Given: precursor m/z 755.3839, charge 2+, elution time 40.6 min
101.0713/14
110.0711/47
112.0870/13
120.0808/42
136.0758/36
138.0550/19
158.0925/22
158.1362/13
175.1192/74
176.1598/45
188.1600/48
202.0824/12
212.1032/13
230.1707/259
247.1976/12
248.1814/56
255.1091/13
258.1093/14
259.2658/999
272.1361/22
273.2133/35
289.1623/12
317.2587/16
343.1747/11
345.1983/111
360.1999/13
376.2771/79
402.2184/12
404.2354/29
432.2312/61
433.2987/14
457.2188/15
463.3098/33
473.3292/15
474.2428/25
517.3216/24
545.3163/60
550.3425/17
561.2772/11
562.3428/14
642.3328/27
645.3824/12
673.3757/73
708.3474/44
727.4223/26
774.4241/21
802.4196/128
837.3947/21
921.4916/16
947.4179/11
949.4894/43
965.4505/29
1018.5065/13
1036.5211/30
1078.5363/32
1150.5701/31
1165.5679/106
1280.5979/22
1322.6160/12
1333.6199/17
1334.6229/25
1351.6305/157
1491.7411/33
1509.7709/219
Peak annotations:
* 101.0713 = imm(Q)
* 112.0870 = imm(R-NH3)
* 120.0808 = imm(F)
* 158.0925 = y1-NH3
* 175.1192 = y1
* 230.1707 = cleaved tag
* 272.1361 = y2-NH3
* 289.1623 = y2
* 343.1747 = y3-NH3
* 345.1983 = b1
* 360.1999 = y3
* 404.2354 = a2
* 432.2312 = b2
* 457.2188 = y4-NH3
* 474.2428 = y4
* 517.3216 = a3
* 545.3163 = b3
* 561.2772 = y5
* 645.3824 = a4
* 673.3757 = b4
* 708.3474 = y6
* 774.4241 = a5
* 802.4196 = b5
* 837.3947 = y7
* 921.4916 = a6
* 949.4894 = b6
* 965.4505 = y8
* 1018.5065 = b7-H2O
* 1036.5211 = b7
* 1078.5363 = y9
* 1150.5701 = b8
* 1165.5679 = y10
Leading candidate: (+229.16)-DSLQEFSNANR (prob. 90%)
Mods: a TMT 6/10/11-plex tag on the N-terminus | Elemental formula: C60[13C]4H101N18[15N]O23 | Bond coverage: 10 of 10 | Measured neutral mass: 1508.753 Da | Stretches of unproven order: none

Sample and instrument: The sample was obtained from Bacillus subtilis PY79. Recorded for this sample: strain: PY79; material: mature spores; extract: high pH reversed-phase peptide fraction; fraction: 2. Enzyme: trypsin. The instrument was Orbitrap Fusion.